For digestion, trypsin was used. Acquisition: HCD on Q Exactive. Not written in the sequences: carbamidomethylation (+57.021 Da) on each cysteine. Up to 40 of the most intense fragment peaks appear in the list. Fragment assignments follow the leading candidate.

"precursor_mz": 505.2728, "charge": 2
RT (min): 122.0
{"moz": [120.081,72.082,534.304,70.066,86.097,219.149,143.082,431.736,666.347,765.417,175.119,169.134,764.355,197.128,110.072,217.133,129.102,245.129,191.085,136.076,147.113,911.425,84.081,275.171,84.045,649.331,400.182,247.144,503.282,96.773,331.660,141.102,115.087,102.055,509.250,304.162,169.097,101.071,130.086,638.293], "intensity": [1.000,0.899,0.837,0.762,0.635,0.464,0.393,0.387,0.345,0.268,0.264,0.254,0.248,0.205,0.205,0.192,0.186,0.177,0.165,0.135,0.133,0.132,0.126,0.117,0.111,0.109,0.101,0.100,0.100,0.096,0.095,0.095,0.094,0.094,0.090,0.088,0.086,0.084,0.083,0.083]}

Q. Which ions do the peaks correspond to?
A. 147.113 y1 | 275.171 y3 | 503.282 y5 | 666.347 y6 | 765.417 y7 | 431.736 y8 2+ | 245.129 b2 | 129.102 y1-H2O | 130.086 y1-NH3 | 217.133 a2 | 169.134 int. PV-CO | 197.128 int. PV | 70.066 P immonium | 72.082 V immonium | 84.045 E-H2O immonium | 84.081 K-NH3 immonium | 102.055 E immonium | 120.081 F immonium | 136.076 Y immonium

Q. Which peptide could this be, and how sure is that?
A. FPVYVEGAK 99%